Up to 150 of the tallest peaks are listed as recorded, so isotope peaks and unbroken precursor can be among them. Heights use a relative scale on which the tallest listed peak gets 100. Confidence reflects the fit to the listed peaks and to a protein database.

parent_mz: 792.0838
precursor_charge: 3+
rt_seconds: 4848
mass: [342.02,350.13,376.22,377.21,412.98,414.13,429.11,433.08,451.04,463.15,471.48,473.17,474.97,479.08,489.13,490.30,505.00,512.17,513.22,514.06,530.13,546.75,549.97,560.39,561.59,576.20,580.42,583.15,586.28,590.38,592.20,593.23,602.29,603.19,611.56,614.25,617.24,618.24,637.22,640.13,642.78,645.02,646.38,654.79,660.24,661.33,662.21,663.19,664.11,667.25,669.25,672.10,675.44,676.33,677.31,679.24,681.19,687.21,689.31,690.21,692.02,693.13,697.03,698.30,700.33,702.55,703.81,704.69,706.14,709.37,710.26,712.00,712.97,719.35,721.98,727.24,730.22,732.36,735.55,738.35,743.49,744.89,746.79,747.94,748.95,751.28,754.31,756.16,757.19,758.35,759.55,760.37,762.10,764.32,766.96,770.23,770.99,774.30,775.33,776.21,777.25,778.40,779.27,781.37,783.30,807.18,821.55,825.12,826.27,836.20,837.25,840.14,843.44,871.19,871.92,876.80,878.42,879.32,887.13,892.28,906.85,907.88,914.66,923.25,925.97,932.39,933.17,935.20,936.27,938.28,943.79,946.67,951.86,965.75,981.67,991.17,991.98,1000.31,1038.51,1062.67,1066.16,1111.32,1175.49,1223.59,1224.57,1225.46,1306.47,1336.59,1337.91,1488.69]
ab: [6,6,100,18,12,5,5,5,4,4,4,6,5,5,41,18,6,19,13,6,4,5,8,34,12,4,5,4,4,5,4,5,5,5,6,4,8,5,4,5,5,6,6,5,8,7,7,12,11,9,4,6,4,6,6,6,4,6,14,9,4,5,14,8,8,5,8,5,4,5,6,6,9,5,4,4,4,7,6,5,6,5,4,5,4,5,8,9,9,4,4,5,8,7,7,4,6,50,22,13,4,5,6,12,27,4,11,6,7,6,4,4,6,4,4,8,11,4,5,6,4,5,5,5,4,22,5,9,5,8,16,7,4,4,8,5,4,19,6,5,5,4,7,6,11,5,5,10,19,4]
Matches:
1. (+42.01)-SDPAVNAQLDGIISDFEALK(+229.16) (0.99)
Chemical formula: C102[13C]4H169N24[15N]O36; Backbone bonds with an ion: 11 of 19; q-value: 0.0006; Precursor neutral mass: 2373.230 Da
What each peak is:
- b3, 342.02
- y1, 376.22
- y1+i, 377.21
- b4, 412.98
- y2, 489.13
- y2+i, 490.30
- b5, 512.17
- y3, 560.39
- y4, 689.31
- b7, 697.03
- y15^2, 932.39
- b9, 938.28
- b18^2, 943.79
- y16^2, 981.67
- b19^2, 1000.31
- y7, 1038.51
- b12, 1223.59
- b13, 1336.59

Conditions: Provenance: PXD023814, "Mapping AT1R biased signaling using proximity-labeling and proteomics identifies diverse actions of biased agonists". The sample analysed here came from Homo sapiens. Sample conditions: material: cells (streptavidin-enriched proximity-labeled proteins); genotype: doxycycline-inducible AT1R-APEX overexpression; extract: biotin-streptavidin enrichment; method: TMT multiplexed labeling, Orbitrap. Digestion protease: trypsin. Dissociation method: CID. MS2 resolution: low (0.5 m/z tolerance).